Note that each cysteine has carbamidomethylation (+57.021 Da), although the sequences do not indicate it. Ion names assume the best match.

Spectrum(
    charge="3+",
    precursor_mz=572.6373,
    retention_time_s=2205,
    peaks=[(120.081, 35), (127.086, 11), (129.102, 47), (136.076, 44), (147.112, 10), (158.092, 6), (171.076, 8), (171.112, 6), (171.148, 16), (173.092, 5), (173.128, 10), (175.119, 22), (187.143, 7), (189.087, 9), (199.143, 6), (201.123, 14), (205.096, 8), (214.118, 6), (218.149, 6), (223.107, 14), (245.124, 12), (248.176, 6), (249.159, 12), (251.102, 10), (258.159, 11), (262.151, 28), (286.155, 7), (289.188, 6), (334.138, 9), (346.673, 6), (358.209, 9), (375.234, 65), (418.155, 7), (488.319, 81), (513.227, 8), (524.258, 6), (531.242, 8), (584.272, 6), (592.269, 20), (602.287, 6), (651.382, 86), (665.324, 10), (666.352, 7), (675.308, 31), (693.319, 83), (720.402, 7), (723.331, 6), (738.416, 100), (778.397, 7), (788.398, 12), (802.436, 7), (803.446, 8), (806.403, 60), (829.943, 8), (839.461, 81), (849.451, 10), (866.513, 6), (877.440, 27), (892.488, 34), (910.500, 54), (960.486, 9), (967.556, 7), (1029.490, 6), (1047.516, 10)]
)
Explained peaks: 120.081 Imm-F, 136.076 Imm-Y, 158.092 y1-NH3, 171.076 internal-TS-H2O, 173.092 internal-AT, 173.128 internal-LS-CO, 175.119 y1, 189.087 internal-TS, 201.123 internal-LS, 205.096 internal-FG, 223.107 internal-SY-CO, 245.124 y2-NH3, 248.176 a2, 251.102 internal-SY, 258.159 b2-H2O, 262.151 y2, 358.209 y3-NH3, 375.234 y3, 488.319 y4, 524.258 b11-H2O++, 592.269 b6, 651.382 y5, 665.324 a7, 675.308 b7-H2O, 693.319 b7, 720.402 y6-H2O, 738.416 y6, 788.398 b8-H2O, 806.403 b8, 839.461 y7, 849.451 a9, 877.440 b9, 892.488 y8-H2O, 910.500 y8, 960.486 b10-H2O, 1047.516 b11-H2O
Leading candidate: KFGGSDTLATSYILSR (confidence 0.99)
Modifications: none
Chemical formula: C76H122N20O25
Mass error: +0.6 ppm
Protein: Electron transfer flavoprotein small subunit (etfB, E6MI06)
Position in protein: 89-104
Neutral mass: 1714.890 Da
Order not fixed by the main ion series: K1-D6

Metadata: The study's record names Anaerostipes caccae and Pseudoramibacter alactolyticus. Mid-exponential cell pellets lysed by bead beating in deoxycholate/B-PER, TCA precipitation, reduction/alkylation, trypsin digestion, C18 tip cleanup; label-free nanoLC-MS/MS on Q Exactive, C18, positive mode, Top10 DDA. Experimental condition: material: cells; time: mid-exponential phase. Proteolytic enzyme: trypsin. Instrument used: Q Exactive. Fragmentation used: HCD.